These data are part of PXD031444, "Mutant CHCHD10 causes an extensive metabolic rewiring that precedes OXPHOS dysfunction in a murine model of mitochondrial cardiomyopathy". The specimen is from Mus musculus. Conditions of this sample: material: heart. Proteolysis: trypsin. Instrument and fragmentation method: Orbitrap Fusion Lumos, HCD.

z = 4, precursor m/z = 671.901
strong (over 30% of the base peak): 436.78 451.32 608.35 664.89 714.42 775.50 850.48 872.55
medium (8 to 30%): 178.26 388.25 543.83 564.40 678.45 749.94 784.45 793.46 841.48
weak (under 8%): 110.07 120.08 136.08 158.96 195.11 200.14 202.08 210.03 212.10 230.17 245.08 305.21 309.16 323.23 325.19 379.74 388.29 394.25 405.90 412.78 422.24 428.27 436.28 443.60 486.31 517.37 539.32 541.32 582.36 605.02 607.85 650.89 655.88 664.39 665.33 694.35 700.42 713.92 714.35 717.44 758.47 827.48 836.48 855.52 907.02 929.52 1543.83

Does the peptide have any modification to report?
Yes, the peptide has a TMTpro tag on the N-terminus, a TMTpro tag on K2 and a TMTpro tag on K16.

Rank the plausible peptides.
{"(+304.21)-SK(+304.21)FDELVASNLPPNLK(+304.21)": "99%"}

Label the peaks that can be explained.
451.32 = y1 | 564.40 = y2 | 678.45 = y3 | 775.50 = y4 | 388.25 = y4++ | 872.55 = y5 | 436.78 = y5++ | 412.78 = b2++ | 486.31 = b3++ | 543.83 = b4++ | 608.35 = b5++ | 664.89 = b6++ | 714.42 = b7++ | 749.94 = b8++ | 793.46 = b9++ | 850.48 = b10++ | 907.02 = b11++ | 758.47 = y4-NH3 | 379.74 = y4-NH3++ | 855.52 = y5-NH3 | 428.27 = y5-NH3++ | 655.88 = b6-H2O++ | 784.45 = b9-H2O++ | 841.48 = b10-H2O++ | 195.11 = int PP | 202.08 = int SN | 212.10 = int PN | 245.08 = int DE | 309.16 = int PPN | 325.19 = int NLP | 422.24 = int NLPP | 120.08 = imm F | 305.21 = intact tag

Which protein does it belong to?
Large ribosomal subunit protein mL50 (Mrpl50, Q8VDT9), residues 139 to 154.

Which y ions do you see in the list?
y1, y2, y3, y4 and y5.